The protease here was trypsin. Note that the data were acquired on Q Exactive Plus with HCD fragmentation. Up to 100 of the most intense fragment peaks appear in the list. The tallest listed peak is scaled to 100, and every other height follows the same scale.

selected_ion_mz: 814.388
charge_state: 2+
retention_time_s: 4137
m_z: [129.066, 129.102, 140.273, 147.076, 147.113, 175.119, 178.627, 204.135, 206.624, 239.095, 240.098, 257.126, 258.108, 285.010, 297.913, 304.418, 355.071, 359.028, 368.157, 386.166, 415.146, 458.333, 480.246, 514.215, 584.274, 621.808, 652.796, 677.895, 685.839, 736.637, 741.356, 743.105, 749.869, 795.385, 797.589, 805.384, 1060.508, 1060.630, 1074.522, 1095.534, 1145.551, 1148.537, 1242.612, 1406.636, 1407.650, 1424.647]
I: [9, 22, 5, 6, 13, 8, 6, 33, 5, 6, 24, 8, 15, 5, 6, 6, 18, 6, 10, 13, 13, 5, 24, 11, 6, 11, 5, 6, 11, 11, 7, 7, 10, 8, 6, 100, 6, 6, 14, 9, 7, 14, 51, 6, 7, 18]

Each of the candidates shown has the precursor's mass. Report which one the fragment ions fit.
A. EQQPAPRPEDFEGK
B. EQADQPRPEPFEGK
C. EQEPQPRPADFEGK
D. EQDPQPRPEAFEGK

Pick A, EQQPAPRPEDFEGK.

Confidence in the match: 99%
Identified fragments: y1-H2O = 129.102 | y1 = 147.113 | y2 = 204.135 | b2-H2O = 240.098 | QQ internal = 257.126 | b2 = 258.108 | b3-H2O = 368.157 | b3 = 386.166 | y4 = 480.246 | y11++ = 621.808 | y12++ = 685.839 | y13-NH3++ = 741.356 | y13++ = 749.869 | prec-H2O++ = 805.384 | y9 = 1074.522 | y10 = 1145.551 | b10 = 1148.537 | y11 = 1242.612 | b12-H2O = 1406.636 | b12-H2O M+1 = 1407.650 | b12 = 1424.647